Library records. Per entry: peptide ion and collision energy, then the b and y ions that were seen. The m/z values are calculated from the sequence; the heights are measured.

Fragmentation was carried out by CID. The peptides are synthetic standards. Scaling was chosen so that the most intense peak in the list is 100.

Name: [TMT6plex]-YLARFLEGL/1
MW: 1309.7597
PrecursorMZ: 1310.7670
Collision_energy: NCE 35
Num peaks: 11
393.2336 3 b1+
506.3176 9 b2+
577.3547 7 b3+
733.4558 11 b4+
734.4196 4 y6+
805.4567 3 y7+
880.5242 4 b5+
918.5407 3 y8+
993.6083 11 b6+
1122.6509 100 b7+
1179.6724 23 b8+

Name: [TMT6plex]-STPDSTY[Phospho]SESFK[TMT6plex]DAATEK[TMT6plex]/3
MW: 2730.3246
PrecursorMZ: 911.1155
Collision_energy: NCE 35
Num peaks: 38
317.2022 11 b1+
376.2757 40 y1+
418.2499 21 b2+
432.2372 2 y6++
505.3183 13 y2+
515.3027 3 b3+
606.3660 19 y3+
610.8661 17 y7++
630.3297 67 b4+
677.4031 13 y4+
684.4004 13 y8++
717.3616 6 b5+
727.9164 45 y9++
748.4402 76 y5+
792.4377 14 y10++
818.4093 17 b6+
835.9537 21 y11++
863.4672 62 y6+
934.9396 7 b12++
957.4686 5 y12++
992.4531 74 b13++
1007.9924 3 y13++
1027.9717 12 b14++
1051.5084 100 y14++
1061.4390 11 b7+
1063.4902 14 b15++
1109.0219 26 y15++
1114.0140 8 b16++
1148.4711 25 b8+
1157.5482 60 y16++
1178.5353 18 b17++
1208.0721 15 y17++
1220.7251 9 y7+
1277.5135 15 b9+
1364.5457 4 b10+
1367.7935 3 y8+
1454.8256 2 y9+
1583.8682 1 y10+

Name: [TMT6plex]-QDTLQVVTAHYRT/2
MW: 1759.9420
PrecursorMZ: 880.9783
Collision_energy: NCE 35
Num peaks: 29
358.2288 25 b1+
374.6905 3 y6++
439.2299 7 y3+
473.2557 100 b2+
473.7589 23 y8++
537.7881 1 y9++
574.3034 22 b3+
576.2889 20 y4+
594.3302 1 y10++
647.3260 20 y5+
661.8669 25 b10++
687.3875 25 b4+
702.3675 3 y12++
743.3986 22 b11++
748.3737 43 y6+
815.4460 67 b5+
821.4492 96 b12++
847.4421 41 y7+
914.5145 38 b6+
946.5105 30 y8+
1013.5829 43 b7+
1074.5691 26 y9+
1114.6306 13 b8+
1185.6677 14 b9+
1187.6531 25 y10+
1288.7008 78 y11+
1322.7266 6 b10+
1403.7278 26 y12+
1485.7899 6 b11+

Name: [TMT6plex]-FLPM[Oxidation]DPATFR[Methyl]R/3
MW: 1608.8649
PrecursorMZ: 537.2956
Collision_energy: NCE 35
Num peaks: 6
175.1190 1 y1+
381.2245 100 y6++
490.3227 4 b2+
664.3889 1 y5+
718.3839 2 b10++
849.4378 18 b5+

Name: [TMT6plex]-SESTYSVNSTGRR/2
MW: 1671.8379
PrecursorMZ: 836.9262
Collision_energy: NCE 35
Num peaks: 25
317.2022 6 b1+
388.2415 2 y3+
395.2199 1 y7++
446.2448 17 b2+
489.2892 2 y4+
533.2769 6 b3+
576.3212 6 y5+
614.3074 21 y11++
634.3245 5 b4+
690.3641 3 y6+
749.8704 38 b12++
789.4326 40 y7+
797.3879 20 b5+
876.4646 3 y8+
884.4199 4 b6+
983.4883 7 b7+
1039.5280 3 y9+
1097.5312 10 b8+
1140.5756 1 y10+
1184.5632 4 b9+
1227.6077 23 y11+
1285.6110 2 b10+
1342.6324 4 b11+
1356.6503 2 y12+
1498.7335 100 b12+

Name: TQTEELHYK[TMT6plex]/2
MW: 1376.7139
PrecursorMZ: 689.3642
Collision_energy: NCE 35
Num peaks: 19
230.1135 19 b2+
331.1612 5 b3+
376.2757 61 y1+
395.2447 3 y4++
459.7660 5 y5++
460.2038 7 b4+
524.2872 13 y6++
539.3391 100 y2+
574.8111 43 y7++
589.2464 12 b5+
638.8404 8 y8++
676.3979 97 y3+
702.3304 6 b6+
789.4821 45 y4+
839.3893 30 b7+
918.5247 21 y5+
1002.4527 22 b8+
1047.5673 10 y6+
1148.6149 16 y7+

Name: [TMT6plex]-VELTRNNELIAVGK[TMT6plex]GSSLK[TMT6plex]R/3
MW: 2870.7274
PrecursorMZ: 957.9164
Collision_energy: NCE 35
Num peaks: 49
329.2386 6 b1+
414.7607 3 b5++
458.2812 13 b2+
528.8036 4 b7++
532.3768 3 y2+
571.3653 6 b3+
593.3249 15 b8++
617.4058 7 y7++
645.4609 10 y3+
649.8669 21 b9++
672.4130 9 b4+
695.4507 15 y9++
706.4089 25 b10++
730.9693 19 y10++
732.4929 6 y4+
741.9275 46 b11++
787.5114 13 y11++
791.4617 13 b12++
819.5250 7 y5+
828.5141 15 b5+
844.0533 43 y12++
876.5464 30 y6+
908.5746 31 y13++
942.5570 13 b6+
965.5961 3 y14++
998.6014 22 b14++
1022.6176 16 y15++
1027.1122 7 b15++
1056.6000 9 b7+
1070.6282 4 b16++
1100.6681 4 y16++
1114.1442 9 b17++
1151.1920 3 y17++
1170.6862 9 b18++
1185.6425 15 b8+
1207.7340 18 y18++
1233.8043 6 y7+
1272.2552 31 y19++
1290.8258 25 y8+
1298.7266 6 b9+
1349.3152 100 b19++
1389.8942 7 y9+
1411.8107 9 b10+
1460.9313 9 y10+
1482.8478 7 b11+
1574.0154 3 y11+
1581.9161 6 b12+
1638.9376 1 b13+
1687.0995 3 y12+